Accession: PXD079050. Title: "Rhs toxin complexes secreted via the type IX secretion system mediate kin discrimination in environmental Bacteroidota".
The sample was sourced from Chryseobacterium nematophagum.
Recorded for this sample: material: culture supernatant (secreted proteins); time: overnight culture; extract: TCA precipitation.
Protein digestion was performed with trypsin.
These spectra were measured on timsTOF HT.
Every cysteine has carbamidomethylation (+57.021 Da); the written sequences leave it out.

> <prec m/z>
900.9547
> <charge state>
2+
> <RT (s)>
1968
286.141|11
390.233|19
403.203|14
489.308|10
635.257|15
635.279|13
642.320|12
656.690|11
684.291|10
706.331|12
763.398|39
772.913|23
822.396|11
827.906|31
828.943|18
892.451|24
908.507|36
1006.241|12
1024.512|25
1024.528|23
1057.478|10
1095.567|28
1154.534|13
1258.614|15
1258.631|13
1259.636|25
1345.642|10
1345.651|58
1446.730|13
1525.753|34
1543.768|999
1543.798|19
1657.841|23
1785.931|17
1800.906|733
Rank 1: GSIPTSYADYKEVSGVK
Conf.: 99%
Precursor error: +0.4 ppm | Explained intensity: 85% | Observed mass: 1799.895 Da | Order not shown by the fragments: G1-S2, D9-E12, S14-V16
Interpreted peaks: 390.233 (y4); 489.308 (y5); 1024.528 (y9); 1095.567 (y10); 1258.631 (y11); 1345.651 (y12); 1446.730 (y13); 1543.768 (y14); 828.943 (y15^2+); 706.331 (b7); 827.906 (b16^2+); 1525.753 (y14-H2O); 892.451 (parent-NH3^2+); 1800.906 (parent); 286.141 (internal PTS)